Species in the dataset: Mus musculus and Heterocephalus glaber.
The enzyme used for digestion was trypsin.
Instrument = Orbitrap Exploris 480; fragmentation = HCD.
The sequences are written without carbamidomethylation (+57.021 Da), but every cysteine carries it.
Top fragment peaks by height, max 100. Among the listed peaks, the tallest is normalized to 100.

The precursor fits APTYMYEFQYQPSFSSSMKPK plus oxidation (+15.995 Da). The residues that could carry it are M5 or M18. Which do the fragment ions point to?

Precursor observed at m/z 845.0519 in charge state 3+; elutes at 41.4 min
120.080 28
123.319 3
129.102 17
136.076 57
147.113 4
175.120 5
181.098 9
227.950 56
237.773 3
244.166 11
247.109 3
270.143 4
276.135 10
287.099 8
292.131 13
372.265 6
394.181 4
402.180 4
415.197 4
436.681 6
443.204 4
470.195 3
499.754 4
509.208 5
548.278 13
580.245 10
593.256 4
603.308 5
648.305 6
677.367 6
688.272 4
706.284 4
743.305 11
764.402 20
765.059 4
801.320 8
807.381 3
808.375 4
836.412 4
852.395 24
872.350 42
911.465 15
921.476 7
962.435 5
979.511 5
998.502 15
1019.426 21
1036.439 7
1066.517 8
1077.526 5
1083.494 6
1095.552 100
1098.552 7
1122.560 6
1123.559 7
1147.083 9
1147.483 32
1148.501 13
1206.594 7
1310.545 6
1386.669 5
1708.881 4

For b7 at 872.350, y10 at 1095.552 and b9 at 1147.483, M5 gives a match and placement on M18 gives none. The modification is located at M5, i.e. APTYM(+15.99)YEFQYQPSFSSSMKPK.

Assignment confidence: near certain
Identified fragments: 1095.552 (y10); 136.076 (imm. Y); 872.350 (b7); 1147.483 (b9); 120.080 (imm. F); 1019.426 (b8); 764.402 (y7); 129.102 (y1-H2O); 998.502 (y9); 911.465 (y8); 548.278 (y10++); 292.131 (int QY); 244.166 (y2); 743.305 (b6); 276.135 (int FQ); 580.245 (b5); 1206.594 (y11-NH3); 677.367 (y6); 1310.545 (b10); 372.265 (y3); 1077.526 (y10-H2O); 509.208 (int PTYM(+15.99)); 1386.669 (y12); 603.308 (y11-H2O++); 593.256 (int PSFSSS); 415.197 (b4-H2O); 147.113 (y1); 270.143 (b3); 499.754 (y9++)